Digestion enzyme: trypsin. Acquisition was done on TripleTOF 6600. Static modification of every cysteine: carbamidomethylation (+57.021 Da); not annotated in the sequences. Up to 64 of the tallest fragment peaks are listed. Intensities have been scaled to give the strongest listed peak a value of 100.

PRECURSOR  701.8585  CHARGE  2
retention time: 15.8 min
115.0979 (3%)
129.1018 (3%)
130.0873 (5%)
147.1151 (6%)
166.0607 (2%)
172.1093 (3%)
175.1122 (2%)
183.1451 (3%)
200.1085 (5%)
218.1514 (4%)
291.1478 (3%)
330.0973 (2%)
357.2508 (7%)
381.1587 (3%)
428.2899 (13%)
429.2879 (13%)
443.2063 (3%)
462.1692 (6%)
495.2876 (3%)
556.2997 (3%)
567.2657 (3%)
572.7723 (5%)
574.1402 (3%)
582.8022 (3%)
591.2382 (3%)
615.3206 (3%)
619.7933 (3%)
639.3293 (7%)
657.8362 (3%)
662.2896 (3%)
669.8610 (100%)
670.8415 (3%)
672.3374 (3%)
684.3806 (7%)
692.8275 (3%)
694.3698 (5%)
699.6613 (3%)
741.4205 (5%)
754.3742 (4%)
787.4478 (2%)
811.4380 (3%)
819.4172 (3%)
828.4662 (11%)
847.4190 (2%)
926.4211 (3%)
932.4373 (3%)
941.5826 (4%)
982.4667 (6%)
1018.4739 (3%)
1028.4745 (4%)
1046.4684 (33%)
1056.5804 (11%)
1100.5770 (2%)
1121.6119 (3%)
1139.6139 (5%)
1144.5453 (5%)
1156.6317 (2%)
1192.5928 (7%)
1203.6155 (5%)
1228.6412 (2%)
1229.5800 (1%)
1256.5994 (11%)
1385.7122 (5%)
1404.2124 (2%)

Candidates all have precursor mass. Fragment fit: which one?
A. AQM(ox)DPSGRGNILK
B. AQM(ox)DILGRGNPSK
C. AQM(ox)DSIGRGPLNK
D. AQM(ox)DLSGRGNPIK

Answer: D, AQM(ox)DLSGRGNPIK.

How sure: near certain
Identified fragments:
- y1-H2O, 129.1018
- y1-NH3, 130.0873
- y1, 147.1151
- a2, 172.1093
- y3, 357.2508
- b4, 462.1692
- b12-H2O(2+), 619.7933
- y12-NH3(2+), 657.8362
- b6, 662.2896
- precursor-CH4SO(2+), 669.8610
- y8-NH3, 811.4380
- y8, 828.4662
- b9, 932.4373
- b10-CH4SO, 982.4667
- a10, 1018.4739
- b10-H2O, 1028.4745
- b10, 1046.4684
- y10, 1056.5804
- y11-CH4SO, 1139.6139
- y11, 1203.6155
- b12, 1256.5994